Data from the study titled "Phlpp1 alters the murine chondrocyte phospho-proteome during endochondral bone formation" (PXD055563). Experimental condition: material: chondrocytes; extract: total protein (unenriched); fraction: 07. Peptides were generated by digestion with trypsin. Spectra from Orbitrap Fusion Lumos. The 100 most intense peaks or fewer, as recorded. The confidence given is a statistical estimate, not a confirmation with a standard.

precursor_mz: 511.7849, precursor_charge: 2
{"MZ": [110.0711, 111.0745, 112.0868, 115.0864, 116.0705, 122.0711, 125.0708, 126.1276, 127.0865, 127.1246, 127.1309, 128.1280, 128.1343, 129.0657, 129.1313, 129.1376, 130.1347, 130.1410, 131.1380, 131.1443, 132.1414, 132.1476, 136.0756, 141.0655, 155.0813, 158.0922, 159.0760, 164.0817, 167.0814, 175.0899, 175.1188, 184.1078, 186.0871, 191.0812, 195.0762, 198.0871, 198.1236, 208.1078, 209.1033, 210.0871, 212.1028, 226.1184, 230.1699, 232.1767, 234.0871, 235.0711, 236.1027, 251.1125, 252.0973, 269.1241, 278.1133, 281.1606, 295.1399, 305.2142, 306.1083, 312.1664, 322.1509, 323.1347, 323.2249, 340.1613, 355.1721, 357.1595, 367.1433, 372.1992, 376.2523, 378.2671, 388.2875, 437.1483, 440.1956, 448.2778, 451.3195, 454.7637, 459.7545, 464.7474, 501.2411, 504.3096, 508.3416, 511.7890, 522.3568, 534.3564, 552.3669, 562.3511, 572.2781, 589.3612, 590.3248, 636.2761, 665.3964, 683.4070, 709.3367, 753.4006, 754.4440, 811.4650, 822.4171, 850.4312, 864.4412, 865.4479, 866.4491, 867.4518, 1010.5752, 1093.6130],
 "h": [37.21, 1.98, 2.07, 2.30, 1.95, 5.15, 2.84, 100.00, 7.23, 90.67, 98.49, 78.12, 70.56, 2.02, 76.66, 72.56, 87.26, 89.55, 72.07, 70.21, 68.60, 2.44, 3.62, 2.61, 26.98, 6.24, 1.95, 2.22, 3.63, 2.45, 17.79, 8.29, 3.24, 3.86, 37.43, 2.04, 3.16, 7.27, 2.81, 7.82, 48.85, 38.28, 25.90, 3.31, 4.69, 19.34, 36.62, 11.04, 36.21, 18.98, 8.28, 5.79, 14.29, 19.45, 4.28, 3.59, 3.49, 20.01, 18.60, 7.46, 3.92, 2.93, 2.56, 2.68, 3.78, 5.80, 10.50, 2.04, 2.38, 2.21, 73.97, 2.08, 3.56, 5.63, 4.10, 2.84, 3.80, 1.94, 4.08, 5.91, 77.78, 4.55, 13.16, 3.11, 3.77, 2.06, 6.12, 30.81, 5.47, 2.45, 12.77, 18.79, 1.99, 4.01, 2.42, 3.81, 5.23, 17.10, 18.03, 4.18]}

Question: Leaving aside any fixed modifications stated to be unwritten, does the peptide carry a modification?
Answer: Yes. Mods: a TMTpro tag on K7.

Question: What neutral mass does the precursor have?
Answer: M = (m/z − 1.00728) × 2 = 1021.555 Da.

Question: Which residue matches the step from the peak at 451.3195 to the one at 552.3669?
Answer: A difference of 101.0474 is observed; it matches threonine (T), residue mass 101.0477.

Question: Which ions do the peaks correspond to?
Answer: 451.32 (y1), 552.37 (y2), 683.41 (y3), 754.44 (y4), 811.47 (y5), 454.76 (y6^2+), 212.10 (b2), 269.12 (b3), 340.16 (b4), 534.36 (y2-H2O), 665.40 (y3-H2O), 195.08 (b2-NH3), 251.11 (b3-H2O), 252.10 (b3-NH3), 322.15 (b4-H2O), 323.13 (b4-NH3), 184.11 (a2), 312.17 (a4), 127.09 (internal-PG-CO), 129.07 (internal-GA), 155.08 (internal-PG), 226.12 (internal-PGA), 357.16 (internal-PGAM), 305.21 (cleaved tag), 126.13 (reporter), 127.12 (reporter), 127.13 (reporter), 128.13 (reporter), 128.13 (reporter), 129.13 (reporter), 129.14 (reporter), 130.13 (reporter), 130.14 (reporter), 131.14 (reporter), 131.14 (reporter), 132.14 (reporter), 132.15 (reporter)

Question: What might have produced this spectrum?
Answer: NPGAMTK[TMTpro] (99%)

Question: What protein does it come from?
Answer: [F-actin]-monooxygenase MICAL1 (Mical1, Q8VDP3), residues 886 to 892.

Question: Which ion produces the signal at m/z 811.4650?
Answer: The peak at m/z 811.4650 comes from y5, that is, the last 5 residues (GAMTK), charge 1+.